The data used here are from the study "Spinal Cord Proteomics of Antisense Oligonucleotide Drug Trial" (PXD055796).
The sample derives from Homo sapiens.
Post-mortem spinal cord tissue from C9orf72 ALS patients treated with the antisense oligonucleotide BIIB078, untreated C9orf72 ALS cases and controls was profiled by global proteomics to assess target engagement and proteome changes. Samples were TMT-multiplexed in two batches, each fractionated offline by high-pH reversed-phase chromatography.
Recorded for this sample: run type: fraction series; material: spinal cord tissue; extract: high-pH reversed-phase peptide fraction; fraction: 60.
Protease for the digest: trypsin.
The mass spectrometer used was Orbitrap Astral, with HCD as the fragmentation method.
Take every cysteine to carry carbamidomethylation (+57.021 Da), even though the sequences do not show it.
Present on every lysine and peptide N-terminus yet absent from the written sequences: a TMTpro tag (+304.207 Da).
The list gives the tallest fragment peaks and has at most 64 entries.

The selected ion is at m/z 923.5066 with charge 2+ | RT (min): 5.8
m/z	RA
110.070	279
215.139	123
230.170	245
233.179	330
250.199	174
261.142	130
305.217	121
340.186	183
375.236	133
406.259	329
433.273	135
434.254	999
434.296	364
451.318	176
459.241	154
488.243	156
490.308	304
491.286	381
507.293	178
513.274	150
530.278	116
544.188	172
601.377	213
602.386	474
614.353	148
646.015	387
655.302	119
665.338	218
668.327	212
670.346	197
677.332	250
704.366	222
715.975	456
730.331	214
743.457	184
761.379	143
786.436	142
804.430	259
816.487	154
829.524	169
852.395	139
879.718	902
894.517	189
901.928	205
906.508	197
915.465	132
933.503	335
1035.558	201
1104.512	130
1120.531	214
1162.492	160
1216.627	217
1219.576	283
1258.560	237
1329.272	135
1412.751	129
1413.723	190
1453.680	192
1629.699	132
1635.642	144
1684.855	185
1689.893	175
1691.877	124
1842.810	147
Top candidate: EPVLTSEDYGK (prob. 99%)
Modified residues: only the fixed ones; Monoisotopic mass: 1845.0017 Da; Precursor error: -1.6 ppm; Matched intensity: 15%; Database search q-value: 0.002; From protein: Spectrin alpha chain, erythrocytic 1 (SPTA1, P02549); Species: Homo sapiens; Observed mass: 1844.999 Da; Order not shown by the fragments: P2-V3, T5-S6, E7-G10
Identified fragments:
b1	434.254
a1	406.259
y8	1216.627
b4	743.457
y1	451.318
y5	915.465
y10	1412.751